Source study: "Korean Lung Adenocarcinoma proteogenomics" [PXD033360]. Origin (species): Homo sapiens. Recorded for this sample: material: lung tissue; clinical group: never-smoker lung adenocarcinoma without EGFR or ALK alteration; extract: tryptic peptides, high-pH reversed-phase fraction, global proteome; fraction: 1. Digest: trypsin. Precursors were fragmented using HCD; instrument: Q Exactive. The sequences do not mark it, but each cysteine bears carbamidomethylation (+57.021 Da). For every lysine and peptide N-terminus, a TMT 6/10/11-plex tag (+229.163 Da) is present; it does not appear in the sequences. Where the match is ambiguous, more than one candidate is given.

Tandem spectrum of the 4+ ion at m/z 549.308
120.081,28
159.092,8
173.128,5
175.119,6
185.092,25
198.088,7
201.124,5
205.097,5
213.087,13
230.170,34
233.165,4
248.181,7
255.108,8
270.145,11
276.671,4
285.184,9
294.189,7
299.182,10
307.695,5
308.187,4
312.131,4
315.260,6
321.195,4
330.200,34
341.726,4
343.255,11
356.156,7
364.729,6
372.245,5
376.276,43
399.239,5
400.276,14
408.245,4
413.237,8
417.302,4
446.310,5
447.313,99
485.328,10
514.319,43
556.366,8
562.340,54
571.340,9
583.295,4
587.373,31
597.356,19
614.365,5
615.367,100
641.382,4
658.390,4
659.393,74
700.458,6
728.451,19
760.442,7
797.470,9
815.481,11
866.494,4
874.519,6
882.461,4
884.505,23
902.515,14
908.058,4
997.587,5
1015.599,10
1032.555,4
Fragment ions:
| m/z | ion |
|---|---|
| 120.08 | F immonium |
| 173.13 | internal IS-CO |
| 185.09 | internal PD-CO |
| 201.12 | internal IS |
| 205.10 | internal FG |
| 213.09 | internal PD |
| 230.17 | whole tag |
| 315.26 | a1 |
| 321.20 | y4-H2O^2+ |
| 330.20 | y4^2+ |
| 343.26 | b1 |
| 376.28 | y1 |
| 400.28 | b2 |
| 447.31 | y2 |
| 514.32 | b3 |
| 562.34 | y3 |
| 587.37 | a4 |
| 597.36 | b4-H2O |
| 615.37 | b4 |
| 641.38 | y4-H2O |
| 659.39 | y4 |
| 700.46 | a5 |
| 728.45 | b5 |
| 760.44 | y5 |
| 797.47 | b6-H2O |
| 815.48 | b6 |
| 874.52 | a7 |
| 884.51 | b7-H2O |
| 902.52 | b7 |
| 997.59 | b8-H2O |
| 1015.60 | b8 |
| 1032.56 | y9 |
Top hit: LGNTISSLFGGGTTPDAK, 0.99
Calculated mass: 2193.2047 Da
Explained intensity: 80%
Cleavages seen: 14 of 17
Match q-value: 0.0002
Protein: Hypoxia up-regulated protein 1 (HYOU1, Q9Y4L1)
Residues: 577-594